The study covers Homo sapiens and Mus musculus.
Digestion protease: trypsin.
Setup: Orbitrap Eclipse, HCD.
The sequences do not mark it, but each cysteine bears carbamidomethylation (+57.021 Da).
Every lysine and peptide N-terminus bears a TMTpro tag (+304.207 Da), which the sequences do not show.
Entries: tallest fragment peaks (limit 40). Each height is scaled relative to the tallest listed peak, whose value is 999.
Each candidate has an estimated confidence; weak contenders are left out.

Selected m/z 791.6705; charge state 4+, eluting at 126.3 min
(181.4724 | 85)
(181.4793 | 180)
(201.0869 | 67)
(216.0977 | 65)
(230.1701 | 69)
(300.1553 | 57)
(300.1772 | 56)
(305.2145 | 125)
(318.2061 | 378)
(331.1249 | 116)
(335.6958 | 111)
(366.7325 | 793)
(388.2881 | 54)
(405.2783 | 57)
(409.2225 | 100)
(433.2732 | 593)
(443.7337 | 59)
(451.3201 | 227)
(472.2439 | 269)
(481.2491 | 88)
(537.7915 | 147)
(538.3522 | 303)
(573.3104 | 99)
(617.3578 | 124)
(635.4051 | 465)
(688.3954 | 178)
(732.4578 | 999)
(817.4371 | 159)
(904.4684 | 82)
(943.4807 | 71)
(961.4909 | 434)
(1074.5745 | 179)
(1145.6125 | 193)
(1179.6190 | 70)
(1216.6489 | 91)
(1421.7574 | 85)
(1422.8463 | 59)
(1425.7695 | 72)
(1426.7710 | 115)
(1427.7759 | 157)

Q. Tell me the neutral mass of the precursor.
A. Taking the proton mass 1.00728 off the m/z and then multiplying by 4 gives 3162.653 Da.

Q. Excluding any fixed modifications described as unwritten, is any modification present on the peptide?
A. No modifications to list.

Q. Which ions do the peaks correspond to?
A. {"y1 +K": 451.3201, "y2 +S": 538.3522, "y3 +P": 635.4051, "y3(2+)": 318.2061, "y4 +P": 732.4578, "y4(2+)": 366.7325, "b1 +Q": 433.2732, "b3 +PS": 617.3578, "b4 +A": 688.3954, "b5 +E": 817.4371, "b6 +S": 904.4684, "b7 +G": 961.4909, "b8 +L": 1074.5745, "b9 +A": 1145.6125, "b10 +A": 1216.6489, "b7-H2O": 943.4807, "a1": 405.2783, "int. AE": 201.0869, "int. SQ": 216.0977, "int. LEG": 300.1553, "int. SQD": 331.1249, "tag ion": 305.2145}

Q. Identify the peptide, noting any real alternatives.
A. QPSAESGLAAETSAVSQDLEGVPPSK
Posterior probability: 0.99